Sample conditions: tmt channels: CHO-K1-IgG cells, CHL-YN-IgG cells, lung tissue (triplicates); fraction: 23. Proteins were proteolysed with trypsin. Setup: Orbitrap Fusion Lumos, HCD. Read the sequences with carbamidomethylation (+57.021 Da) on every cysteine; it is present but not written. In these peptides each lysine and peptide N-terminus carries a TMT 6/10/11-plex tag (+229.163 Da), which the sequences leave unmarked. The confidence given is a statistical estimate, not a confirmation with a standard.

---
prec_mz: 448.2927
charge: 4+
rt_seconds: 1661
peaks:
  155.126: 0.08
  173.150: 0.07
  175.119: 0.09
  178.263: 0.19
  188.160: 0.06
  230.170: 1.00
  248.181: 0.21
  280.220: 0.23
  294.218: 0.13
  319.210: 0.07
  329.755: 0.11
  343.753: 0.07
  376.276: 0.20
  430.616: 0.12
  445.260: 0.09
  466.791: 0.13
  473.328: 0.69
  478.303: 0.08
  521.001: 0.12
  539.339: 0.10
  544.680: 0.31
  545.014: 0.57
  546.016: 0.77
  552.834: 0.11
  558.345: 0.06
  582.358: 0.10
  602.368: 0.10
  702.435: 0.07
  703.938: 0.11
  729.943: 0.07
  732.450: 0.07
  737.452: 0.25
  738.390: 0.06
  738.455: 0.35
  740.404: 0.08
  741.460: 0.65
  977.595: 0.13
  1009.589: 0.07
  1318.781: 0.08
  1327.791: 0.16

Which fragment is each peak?
intact tag 230.170, y2 473.328, y1 376.276, b1++ 294.218, y5++ 552.834, y6++ 602.368, b2++ 343.753

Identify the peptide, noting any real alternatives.
KVNCKPK
Posterior probability: 99%